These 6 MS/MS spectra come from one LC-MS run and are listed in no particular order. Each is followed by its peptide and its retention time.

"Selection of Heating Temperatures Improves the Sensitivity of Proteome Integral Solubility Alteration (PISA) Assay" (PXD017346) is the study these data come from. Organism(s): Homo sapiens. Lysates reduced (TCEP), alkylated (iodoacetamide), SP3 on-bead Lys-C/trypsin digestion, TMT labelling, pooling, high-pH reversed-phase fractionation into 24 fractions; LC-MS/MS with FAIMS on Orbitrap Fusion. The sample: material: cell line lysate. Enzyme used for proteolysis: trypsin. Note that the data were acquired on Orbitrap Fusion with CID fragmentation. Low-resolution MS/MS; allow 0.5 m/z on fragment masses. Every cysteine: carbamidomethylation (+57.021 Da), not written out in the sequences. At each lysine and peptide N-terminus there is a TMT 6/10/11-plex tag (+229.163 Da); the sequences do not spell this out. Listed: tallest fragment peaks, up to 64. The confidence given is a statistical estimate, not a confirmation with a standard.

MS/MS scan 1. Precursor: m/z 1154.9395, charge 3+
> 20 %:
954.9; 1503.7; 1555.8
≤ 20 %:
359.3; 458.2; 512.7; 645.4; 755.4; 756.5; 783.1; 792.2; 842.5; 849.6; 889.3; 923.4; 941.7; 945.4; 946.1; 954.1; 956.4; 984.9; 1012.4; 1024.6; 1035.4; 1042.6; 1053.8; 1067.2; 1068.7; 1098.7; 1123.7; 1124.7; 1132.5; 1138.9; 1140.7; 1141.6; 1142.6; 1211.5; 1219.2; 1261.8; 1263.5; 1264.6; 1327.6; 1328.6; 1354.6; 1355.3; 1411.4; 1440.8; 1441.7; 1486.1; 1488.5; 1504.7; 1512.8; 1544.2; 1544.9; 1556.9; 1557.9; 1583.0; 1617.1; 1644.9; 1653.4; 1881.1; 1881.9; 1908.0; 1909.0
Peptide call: EVPAESVTVWIDPLDATQEYTEDLRK [99%]
Peak labels:
m/z 458.2: b2
m/z 645.4: y3
m/z 755.4: b5
m/z 792.2: y11^2
m/z 842.5: b6
m/z 849.6: y12^2
m/z 923.4: b7-H2O
m/z 954.9: y14^2
m/z 1024.6: b8-H2O
m/z 1042.6: b8
m/z 1068.7: y16^2
m/z 1123.7: b9-H2O
m/z 1124.7: b9-H2O+i
m/z 1141.6: b9
m/z 1142.6: b9+i
m/z 1261.8: y19^2
m/z 1327.6: b10
m/z 1354.6: y21^2
m/z 1440.8: b11
m/z 1441.7: b11+i
m/z 1503.7: y24^2
m/z 1555.8: b12
m/z 1556.9: b12+i
m/z 1881.1: b15
m/z 1908.0: y14
RT (min): 60.8

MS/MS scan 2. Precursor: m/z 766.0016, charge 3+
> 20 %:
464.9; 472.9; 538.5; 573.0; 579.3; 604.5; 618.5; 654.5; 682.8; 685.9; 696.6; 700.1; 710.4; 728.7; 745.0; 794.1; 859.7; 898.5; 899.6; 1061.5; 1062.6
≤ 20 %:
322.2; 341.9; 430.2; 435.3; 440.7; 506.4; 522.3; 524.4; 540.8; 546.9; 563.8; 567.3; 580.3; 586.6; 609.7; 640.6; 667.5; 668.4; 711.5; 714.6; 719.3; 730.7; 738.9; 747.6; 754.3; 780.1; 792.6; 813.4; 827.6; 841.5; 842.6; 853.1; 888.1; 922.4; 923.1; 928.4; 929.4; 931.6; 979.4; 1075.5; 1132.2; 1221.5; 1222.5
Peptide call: VTHDMDM(+15.99)CYGMMGSLFR [85%]; or VTHDM(+15.99)DMCYGMMGSLFR [15%]
Same sequence; the site is what is uncertain.
Peak labels (first sequence):
m/z 322.2: y2
m/z 341.9: b4^2
m/z 430.2: b2
m/z 435.3: y3
m/z 464.9: b6^2
m/z 522.3: y4
m/z 538.5: b7^2
m/z 567.3: b3
m/z 579.3: y5
m/z 580.3: y5+i
m/z 618.5: b8^2
m/z 700.1: b9^2
m/z 710.4: y6
m/z 711.5: y6+i
m/z 719.3: b10-H2O^2
m/z 728.7: b10^2
m/z 794.1: b11^2
m/z 813.4: b5
m/z 841.5: y7
m/z 842.6: y7+i
m/z 859.7: b12^2
m/z 888.1: b13^2
m/z 898.5: y8
m/z 899.6: y8+i
m/z 922.4: b14-H2O^2
m/z 928.4: b6
m/z 929.4: b6+i
m/z 931.6: b14^2
m/z 1061.5: y9 or b16^2
m/z 1075.5: b7
m/z 1221.5: y10
m/z 1222.5: y10+i
RT (min): 34.3

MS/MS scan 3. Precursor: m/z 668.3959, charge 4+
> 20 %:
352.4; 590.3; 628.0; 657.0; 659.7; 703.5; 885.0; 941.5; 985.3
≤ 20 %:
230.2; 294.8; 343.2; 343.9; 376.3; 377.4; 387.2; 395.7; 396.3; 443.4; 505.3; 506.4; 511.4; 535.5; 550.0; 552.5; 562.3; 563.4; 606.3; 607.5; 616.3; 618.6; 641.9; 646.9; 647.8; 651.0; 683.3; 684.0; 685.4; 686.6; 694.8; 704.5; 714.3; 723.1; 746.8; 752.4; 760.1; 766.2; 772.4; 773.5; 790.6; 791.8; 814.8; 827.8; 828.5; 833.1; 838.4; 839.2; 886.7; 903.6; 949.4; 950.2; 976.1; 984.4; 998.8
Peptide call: RREPIPSLEAIYLLSPTEK [99%]
Peak labels:
m/z 352.4: y4^2
m/z 376.3: y1
m/z 377.4: y1+i
m/z 395.7: y5^2
m/z 505.3: y2
m/z 506.4: y2+i
m/z 606.3: y3
m/z 607.5: y3+i
m/z 628.0: b14^3
m/z 646.9: y9^2
m/z 657.0: b15^3
m/z 685.4: y4-H2O
m/z 686.6: y4-H2O+i
m/z 703.5: y4
m/z 704.5: y4+i
m/z 723.1: b17^3
m/z 766.2: b18^3
m/z 772.4: y5-H2O
m/z 790.6: y5
m/z 791.8: y5+i
m/z 885.0: b13^2
m/z 941.5: b14^2
m/z 984.4: b15^2
RT (min): 43.6

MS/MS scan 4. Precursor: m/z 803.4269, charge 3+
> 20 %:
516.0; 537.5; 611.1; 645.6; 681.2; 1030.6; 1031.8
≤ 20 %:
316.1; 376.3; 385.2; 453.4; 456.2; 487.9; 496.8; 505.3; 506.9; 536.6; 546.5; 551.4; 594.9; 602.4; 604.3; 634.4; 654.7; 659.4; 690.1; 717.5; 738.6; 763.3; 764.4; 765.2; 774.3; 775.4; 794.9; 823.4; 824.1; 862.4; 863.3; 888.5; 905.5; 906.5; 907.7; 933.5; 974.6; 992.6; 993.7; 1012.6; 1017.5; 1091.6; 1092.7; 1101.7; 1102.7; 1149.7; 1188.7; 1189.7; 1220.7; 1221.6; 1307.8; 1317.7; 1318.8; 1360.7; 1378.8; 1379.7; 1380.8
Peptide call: TSSVLGMSVESAPAVEEEK [99%]
Peak labels:
m/z 376.3: y1
m/z 516.0: y7^2
m/z 537.5: b9-H2O^2
m/z 546.5: b9^2
m/z 551.4: y8^2
m/z 594.9: y9^2
m/z 604.3: b4
m/z 611.1: b10^2
m/z 634.4: y3
m/z 645.6: b11-H2O^2
m/z 654.7: b11^2
m/z 659.4: y10^2
m/z 681.2: b12-H2O^2
m/z 690.1: b12^2
m/z 717.5: b5
m/z 763.3: y4
m/z 764.4: y4+i
m/z 823.4: b15^2
m/z 862.4: y5
m/z 863.3: y5+i
m/z 905.5: b7
m/z 906.5: b7+i
m/z 933.5: y6
m/z 974.6: b8-H2O
m/z 992.6: b8
m/z 993.7: b8+i
m/z 1012.6: y7-H2O
m/z 1030.6: y7
m/z 1031.8: y7+i
m/z 1091.6: b9
m/z 1092.7: b9+i
m/z 1101.7: y8
m/z 1102.7: y8+i
m/z 1188.7: y9
m/z 1189.7: y9+i
m/z 1220.7: b10
m/z 1221.6: b10+i
m/z 1307.8: b11
m/z 1317.7: y10
m/z 1318.8: y10+i
m/z 1378.8: b12
m/z 1379.7: b12+i
RT (min): 29.3

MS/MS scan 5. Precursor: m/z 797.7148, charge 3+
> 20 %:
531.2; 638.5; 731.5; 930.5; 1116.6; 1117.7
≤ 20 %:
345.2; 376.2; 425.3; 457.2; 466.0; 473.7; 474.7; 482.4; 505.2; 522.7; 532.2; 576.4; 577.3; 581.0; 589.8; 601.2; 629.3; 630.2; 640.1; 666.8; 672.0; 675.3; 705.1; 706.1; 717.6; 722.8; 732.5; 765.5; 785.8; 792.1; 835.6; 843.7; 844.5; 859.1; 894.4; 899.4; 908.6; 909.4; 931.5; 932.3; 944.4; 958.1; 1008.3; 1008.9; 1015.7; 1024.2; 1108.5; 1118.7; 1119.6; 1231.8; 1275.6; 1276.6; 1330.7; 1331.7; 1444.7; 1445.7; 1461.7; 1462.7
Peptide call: DNSERDDVDGEPQEAEK [99%]
Peak labels:
m/z 345.2: b1
m/z 376.2: y1
m/z 466.0: y6^2
m/z 473.7: b6^2
m/z 505.2: y2
m/z 531.2: b7^2
m/z 576.4: y3
m/z 577.3: y3+i
m/z 629.3: b9-H2O^2
m/z 638.5: b9^2
m/z 666.8: b10^2
m/z 675.3: b4
m/z 731.5: b11^2
m/z 859.1: y13^2
m/z 899.4: b14-H2O^2
m/z 908.6: b14^2
m/z 930.5: y6
m/z 931.5: y6+i
m/z 1024.2: y16^2
m/z 1116.6: y8
m/z 1275.6: b9
m/z 1330.7: y10
m/z 1331.7: y10+i
m/z 1445.7: y11
m/z 1461.7: b11
m/z 1462.7: b11+i
RT (min): 4.8

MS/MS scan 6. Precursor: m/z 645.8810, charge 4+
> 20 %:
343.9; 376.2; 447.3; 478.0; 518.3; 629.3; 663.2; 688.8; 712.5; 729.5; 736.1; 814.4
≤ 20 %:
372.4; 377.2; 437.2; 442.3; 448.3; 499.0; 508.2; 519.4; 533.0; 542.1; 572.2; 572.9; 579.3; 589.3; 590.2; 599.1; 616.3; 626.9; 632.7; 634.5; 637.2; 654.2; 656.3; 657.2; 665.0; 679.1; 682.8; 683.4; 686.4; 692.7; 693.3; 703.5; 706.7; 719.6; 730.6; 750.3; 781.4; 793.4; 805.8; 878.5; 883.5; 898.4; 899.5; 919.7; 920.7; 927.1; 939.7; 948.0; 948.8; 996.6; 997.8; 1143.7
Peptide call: TLTALPGLFLQNQPGGGPAAAK [99%]
Peak labels:
m/z 343.9: y5^2
m/z 376.2: y1
m/z 377.2: y1+i
m/z 447.3: y2
m/z 448.3: y2+i
m/z 478.0: y9^2
m/z 499.0: b8^2
m/z 518.3: y3
m/z 519.4: y3+i
m/z 542.1: y10^2
m/z 589.3: y4
m/z 599.1: y11^2
m/z 616.3: b4
m/z 663.2: y12^2
m/z 686.4: y5
m/z 719.6: y13^2
m/z 729.5: b5
m/z 730.6: b5+i
m/z 750.3: b12^2
m/z 793.4: y14^2
m/z 814.4: b13^2
m/z 883.5: b7
m/z 919.7: b16^2
m/z 948.0: b17^2
m/z 1143.7: b9
RT (min): 54.1